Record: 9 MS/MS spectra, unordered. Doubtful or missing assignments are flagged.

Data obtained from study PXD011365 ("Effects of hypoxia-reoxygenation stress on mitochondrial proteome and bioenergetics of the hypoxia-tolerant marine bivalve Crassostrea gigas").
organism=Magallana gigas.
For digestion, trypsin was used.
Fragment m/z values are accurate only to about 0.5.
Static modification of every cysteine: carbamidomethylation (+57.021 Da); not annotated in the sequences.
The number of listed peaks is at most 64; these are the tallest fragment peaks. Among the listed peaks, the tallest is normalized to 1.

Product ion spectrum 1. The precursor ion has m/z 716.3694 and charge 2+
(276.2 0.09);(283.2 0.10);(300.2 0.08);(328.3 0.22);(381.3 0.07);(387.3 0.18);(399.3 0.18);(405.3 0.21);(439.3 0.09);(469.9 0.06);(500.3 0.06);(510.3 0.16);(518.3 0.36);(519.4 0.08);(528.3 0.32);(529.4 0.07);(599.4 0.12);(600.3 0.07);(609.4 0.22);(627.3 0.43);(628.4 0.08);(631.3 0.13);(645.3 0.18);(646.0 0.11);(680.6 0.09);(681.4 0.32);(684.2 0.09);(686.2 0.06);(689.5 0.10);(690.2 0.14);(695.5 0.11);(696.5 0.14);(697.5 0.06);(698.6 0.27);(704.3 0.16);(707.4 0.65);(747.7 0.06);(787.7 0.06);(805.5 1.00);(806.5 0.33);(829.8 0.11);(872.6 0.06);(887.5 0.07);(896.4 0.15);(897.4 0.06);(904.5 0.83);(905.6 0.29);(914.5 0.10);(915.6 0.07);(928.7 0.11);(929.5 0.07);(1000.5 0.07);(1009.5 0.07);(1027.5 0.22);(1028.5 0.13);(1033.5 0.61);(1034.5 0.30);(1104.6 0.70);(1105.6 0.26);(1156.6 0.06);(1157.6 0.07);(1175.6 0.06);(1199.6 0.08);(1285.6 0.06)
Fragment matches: no assignments
Matches: unidentified

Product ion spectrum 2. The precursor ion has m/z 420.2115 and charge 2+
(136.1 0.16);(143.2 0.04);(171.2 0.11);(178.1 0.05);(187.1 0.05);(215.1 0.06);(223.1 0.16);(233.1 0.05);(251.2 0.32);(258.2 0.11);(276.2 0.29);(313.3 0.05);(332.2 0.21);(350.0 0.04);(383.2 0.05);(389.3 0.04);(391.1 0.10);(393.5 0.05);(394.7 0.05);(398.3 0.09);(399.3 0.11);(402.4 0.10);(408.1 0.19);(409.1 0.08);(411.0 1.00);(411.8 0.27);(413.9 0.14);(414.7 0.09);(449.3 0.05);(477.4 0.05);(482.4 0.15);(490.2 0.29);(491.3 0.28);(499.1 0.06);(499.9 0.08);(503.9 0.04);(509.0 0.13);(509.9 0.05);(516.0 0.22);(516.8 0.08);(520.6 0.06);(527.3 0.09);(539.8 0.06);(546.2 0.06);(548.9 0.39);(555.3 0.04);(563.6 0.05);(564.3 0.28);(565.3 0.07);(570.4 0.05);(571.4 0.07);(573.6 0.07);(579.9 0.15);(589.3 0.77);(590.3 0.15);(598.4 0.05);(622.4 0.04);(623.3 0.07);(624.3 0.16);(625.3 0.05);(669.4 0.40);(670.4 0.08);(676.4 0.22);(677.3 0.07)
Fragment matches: y2 at 276.2, y3 at 391.1, y4 at 490.2, y5 at 589.3, y6 at 676.4, b2 at 251.2, b4 at 449.3, b5 at 564.3, y5-H2O at 571.4, b2-H2O at 233.1, b3-H2O at 332.2, b5-H2O at 546.2, a2 at 223.1, prec-H2O++ at 411.0, b5 M+1 at 565.3, y5 M+1 at 590.3, y6 M+1 at 677.3
Matches:
1) YSVVDEK | 75%
2) SYVVDEK | 10%
The fragments do not clearly separate these candidates.

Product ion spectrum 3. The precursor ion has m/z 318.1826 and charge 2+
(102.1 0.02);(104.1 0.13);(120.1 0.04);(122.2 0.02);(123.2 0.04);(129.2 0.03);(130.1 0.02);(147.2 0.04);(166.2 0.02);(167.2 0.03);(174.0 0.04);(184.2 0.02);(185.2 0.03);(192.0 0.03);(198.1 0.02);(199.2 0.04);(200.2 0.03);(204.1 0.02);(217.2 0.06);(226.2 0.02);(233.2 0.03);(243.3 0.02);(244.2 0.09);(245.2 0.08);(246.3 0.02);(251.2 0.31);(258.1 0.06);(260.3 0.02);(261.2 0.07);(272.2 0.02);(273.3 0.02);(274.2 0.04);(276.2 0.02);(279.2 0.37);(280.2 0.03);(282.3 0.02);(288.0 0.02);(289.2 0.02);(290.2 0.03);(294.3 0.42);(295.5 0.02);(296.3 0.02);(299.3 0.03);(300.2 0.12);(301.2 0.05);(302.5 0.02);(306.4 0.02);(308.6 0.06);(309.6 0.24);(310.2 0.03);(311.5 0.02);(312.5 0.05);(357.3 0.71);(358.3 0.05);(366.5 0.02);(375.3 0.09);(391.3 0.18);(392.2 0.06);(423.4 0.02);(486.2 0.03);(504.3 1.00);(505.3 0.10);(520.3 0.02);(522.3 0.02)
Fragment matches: no assignments
Matches: no confident match

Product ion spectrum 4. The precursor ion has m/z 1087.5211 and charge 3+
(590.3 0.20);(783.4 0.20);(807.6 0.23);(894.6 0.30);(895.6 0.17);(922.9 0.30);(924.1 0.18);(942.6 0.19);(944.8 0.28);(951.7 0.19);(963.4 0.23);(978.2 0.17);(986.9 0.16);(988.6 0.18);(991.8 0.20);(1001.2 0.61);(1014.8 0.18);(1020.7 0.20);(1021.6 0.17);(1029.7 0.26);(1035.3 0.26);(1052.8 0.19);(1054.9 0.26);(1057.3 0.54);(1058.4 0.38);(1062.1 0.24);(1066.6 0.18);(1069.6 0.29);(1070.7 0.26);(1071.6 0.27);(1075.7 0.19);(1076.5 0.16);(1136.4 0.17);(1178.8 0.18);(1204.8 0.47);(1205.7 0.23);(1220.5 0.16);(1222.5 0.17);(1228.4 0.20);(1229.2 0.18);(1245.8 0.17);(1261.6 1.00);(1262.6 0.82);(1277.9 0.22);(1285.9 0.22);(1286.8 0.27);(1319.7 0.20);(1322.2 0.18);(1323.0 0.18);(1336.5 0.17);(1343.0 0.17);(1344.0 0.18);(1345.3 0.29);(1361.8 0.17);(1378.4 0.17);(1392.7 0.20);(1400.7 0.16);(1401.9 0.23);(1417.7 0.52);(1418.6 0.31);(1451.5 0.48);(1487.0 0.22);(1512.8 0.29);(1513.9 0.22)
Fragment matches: no assignments
Matches: unidentified

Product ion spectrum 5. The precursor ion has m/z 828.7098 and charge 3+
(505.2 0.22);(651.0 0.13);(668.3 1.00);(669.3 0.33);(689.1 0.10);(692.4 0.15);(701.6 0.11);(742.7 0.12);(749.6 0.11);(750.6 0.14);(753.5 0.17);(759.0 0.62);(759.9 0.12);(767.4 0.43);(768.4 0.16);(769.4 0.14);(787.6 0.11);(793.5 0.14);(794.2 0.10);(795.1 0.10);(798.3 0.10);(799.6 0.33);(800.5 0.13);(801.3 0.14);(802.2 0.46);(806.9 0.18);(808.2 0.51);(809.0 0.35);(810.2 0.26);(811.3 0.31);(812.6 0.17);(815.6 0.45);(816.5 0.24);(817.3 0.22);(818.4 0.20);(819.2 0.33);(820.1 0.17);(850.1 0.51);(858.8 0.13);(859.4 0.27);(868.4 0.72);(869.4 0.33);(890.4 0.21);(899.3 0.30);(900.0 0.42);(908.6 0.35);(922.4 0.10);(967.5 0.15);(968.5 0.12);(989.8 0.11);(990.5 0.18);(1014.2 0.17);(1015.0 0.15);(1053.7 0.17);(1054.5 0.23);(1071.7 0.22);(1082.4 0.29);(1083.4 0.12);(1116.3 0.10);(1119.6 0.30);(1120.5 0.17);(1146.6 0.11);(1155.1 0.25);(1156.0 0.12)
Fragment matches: no assignments
Matches: unidentified

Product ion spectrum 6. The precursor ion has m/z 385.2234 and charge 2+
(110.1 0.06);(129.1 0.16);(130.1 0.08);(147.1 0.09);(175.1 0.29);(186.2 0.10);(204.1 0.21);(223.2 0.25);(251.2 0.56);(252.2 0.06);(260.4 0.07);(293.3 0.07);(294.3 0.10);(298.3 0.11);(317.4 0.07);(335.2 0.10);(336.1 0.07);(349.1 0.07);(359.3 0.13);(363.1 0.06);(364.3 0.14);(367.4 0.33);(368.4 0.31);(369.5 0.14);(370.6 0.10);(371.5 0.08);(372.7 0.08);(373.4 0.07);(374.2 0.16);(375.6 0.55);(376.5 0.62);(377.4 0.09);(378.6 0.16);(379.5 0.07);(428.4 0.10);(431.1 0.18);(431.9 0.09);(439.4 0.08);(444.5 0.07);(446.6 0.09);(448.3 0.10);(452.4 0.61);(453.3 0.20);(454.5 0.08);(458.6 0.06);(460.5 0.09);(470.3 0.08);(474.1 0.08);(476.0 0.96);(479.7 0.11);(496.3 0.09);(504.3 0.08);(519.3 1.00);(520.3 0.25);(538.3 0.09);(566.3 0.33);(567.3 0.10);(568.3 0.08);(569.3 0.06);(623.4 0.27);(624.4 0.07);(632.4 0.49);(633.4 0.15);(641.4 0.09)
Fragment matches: y1 at 147.1, y2 at 204.1, y3 at 317.4, y5 at 519.3, y6 at 632.4, b2 at 251.2, b5 at 566.3, b6 at 623.4, y1-H2O at 129.1, y2-H2O at 186.2, b3-H2O at 364.3, a2 at 223.2, prec-H2O++ at 376.5, y5 M+1 at 520.3, b5 M+1 at 567.3, b6 M+1 at 624.4, y6 M+1 at 633.4
Matches:
1) HLMAIGK | 75%

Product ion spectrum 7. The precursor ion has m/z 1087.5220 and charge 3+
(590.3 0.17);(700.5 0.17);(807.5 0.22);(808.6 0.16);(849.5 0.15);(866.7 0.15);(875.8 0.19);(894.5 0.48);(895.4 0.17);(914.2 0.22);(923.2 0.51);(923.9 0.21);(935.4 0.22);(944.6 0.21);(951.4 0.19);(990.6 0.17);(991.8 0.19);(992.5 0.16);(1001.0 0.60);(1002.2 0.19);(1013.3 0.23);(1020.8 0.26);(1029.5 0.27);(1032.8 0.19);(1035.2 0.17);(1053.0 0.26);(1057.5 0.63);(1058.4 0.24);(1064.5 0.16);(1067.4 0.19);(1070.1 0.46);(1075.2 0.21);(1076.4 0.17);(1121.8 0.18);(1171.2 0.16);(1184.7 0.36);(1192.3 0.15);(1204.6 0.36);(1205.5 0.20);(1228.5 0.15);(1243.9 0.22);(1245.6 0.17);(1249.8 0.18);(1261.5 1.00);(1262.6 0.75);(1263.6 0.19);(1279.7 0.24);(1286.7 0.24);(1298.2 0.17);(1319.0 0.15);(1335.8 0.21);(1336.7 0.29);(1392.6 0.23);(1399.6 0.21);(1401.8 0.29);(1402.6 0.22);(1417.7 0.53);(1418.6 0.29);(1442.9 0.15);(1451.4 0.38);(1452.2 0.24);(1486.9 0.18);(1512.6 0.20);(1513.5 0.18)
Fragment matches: no assignments
Matches: no confident match

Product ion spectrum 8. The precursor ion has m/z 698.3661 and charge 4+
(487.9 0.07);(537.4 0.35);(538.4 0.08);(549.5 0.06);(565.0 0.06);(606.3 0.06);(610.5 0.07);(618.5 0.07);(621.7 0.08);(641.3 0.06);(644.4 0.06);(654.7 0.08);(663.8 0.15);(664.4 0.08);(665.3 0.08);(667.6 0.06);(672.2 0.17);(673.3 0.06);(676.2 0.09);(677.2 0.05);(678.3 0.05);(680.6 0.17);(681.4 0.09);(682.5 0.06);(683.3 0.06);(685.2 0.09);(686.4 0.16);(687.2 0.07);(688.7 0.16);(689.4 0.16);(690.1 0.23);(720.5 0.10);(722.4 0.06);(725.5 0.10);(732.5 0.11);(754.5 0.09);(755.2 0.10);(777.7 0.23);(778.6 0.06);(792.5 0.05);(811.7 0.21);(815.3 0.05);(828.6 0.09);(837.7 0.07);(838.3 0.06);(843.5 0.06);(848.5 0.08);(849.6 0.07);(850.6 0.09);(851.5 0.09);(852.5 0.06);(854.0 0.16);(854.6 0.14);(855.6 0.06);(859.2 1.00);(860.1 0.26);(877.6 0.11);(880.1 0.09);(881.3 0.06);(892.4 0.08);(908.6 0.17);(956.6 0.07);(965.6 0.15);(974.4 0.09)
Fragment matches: no assignments
Matches: unknown

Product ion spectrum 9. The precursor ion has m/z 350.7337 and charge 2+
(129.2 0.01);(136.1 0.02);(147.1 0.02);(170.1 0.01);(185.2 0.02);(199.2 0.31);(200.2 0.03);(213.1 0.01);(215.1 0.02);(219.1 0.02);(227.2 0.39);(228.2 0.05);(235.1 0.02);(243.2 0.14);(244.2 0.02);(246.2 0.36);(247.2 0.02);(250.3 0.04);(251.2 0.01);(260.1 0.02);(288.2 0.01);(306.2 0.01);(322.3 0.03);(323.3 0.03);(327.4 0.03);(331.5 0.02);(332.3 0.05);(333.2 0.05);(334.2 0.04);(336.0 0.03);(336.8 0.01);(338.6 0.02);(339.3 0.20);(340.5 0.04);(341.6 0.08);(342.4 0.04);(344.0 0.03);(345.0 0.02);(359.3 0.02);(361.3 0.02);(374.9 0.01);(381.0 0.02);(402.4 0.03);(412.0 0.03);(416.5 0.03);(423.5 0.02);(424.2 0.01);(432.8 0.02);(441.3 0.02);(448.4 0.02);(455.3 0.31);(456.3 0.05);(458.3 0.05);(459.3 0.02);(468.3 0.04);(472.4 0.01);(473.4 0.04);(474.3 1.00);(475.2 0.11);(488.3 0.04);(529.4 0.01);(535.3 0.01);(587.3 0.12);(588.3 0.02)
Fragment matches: no assignments
Matches: unidentified